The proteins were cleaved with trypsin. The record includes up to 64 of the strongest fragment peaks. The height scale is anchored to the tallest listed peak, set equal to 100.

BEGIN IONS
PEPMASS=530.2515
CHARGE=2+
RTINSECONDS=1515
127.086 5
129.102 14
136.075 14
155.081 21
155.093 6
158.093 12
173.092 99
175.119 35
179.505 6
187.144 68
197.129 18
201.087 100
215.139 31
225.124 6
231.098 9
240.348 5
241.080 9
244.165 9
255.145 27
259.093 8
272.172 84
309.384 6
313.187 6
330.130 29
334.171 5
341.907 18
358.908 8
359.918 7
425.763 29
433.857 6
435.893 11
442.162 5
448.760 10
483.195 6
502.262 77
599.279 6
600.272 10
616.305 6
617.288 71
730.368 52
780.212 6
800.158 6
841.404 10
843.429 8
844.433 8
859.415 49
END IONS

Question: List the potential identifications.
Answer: AEEIDTEPR
How sure: confident
Also possible: n/a

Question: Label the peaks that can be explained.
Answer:
158.09,y1-NH3
173.09,a2
175.12,y1
201.09,b2
231.10,internal-TE
241.08,internal-EE-H2O
255.15,y2-NH3
259.09,internal-EE
272.17,y2
330.13,b3
502.26,y4
599.28,y5-H2O
617.29,y5
730.37,y6
841.40,y7-H2O
859.42,y7

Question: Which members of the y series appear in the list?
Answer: y1, y2, y4, y5, y6 and y7.

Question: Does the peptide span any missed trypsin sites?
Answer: Zero.

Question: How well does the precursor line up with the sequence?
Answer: The deviation from the calculated m/z of 530.2513 is +0.4 ppm.

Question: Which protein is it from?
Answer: WD repeat-containing protein 19 (PTSG_12128, F2U6M0, Salpingoeca rosetta), residues 421 to 429.